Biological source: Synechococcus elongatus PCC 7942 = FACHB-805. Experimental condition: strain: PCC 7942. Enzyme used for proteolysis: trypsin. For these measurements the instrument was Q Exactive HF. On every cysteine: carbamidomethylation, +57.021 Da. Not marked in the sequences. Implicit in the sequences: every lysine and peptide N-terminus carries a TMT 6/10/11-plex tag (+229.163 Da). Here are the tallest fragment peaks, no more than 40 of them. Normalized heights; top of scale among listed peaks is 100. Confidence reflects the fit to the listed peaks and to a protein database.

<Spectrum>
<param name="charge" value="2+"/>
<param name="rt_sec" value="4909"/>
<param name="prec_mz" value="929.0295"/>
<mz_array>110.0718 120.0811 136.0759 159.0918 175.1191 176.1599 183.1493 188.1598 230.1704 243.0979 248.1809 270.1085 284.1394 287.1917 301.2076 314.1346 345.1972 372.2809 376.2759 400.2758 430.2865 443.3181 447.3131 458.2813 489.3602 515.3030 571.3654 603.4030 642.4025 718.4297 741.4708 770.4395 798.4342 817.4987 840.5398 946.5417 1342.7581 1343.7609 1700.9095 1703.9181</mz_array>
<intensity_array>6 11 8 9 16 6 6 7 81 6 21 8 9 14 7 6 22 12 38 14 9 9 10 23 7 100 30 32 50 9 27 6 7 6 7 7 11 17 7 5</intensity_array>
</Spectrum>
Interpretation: GLDPWIEVDGGLK - firm, 99%
Explained intensity: 54% | Cleavages seen: 10 of 12 | Measured neutral mass: 1856.044 Da
Annotated peaks: {"imm(W)": 159.0918, "tag ion": 230.1704, "b1+": 287.1917, "a2+": 372.2809, "y1+": 376.2759, "b2+": 400.2758, "y2+": 489.3602, "b3+": 515.3030, "y4+": 603.4030, "y5+": 718.4297, "a5+": 770.4395, "b5+": 798.4342, "y6+": 817.4987, "y7+": 946.5417, "y10+": 1342.7581, "y10+ isotope": 1343.7609}